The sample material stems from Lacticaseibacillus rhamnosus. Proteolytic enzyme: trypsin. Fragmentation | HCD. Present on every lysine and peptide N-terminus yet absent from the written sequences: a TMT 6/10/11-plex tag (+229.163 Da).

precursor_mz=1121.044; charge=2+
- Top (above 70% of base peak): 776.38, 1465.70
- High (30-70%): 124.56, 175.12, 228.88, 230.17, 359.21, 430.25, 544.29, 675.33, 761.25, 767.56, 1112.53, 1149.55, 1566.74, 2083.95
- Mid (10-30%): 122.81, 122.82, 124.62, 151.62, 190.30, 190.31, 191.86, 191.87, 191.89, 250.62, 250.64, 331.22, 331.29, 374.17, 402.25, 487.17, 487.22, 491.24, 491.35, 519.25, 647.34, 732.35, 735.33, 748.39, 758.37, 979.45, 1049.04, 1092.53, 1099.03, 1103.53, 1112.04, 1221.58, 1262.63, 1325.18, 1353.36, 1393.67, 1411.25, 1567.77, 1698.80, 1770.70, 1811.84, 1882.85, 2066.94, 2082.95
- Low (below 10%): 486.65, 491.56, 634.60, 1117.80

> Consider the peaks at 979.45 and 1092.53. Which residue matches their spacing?
The separation is 113.08, consistent with leucine or isoleucine (L/I) at residue mass 113.08.

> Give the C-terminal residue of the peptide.
Arginine, written R.

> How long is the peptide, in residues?
Residues: 17.

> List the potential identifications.
EANMTPFEIMLSESQER, 99%

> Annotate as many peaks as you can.
175.12 = y(1), 230.17 = cleaved tag, 331.22 = a(1), 359.21 = b(1), 374.17 = internal-PFE, 402.25 = a(2), 430.25 = b(2), 519.25 = y(4), 544.29 = b(3), 647.34 = a(4), 675.33 = b(4), 735.33 = y(6), 748.39 = a(5), 758.37 = b(5)-H2O, 776.38 = b(5), 979.45 = y(8), 1092.53 = y(9), 1112.04 = precursor-H2O^2, 1112.53 = precursor-NH3^2, 1149.55 = b(8), 1221.58 = y(10), 1262.63 = b(9), 1393.67 = b(10), 1465.70 = y(12), 1566.74 = y(13), 1811.84 = y(15)

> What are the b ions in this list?
b1, b2, b3, b4, b5, b8, b9 and b10.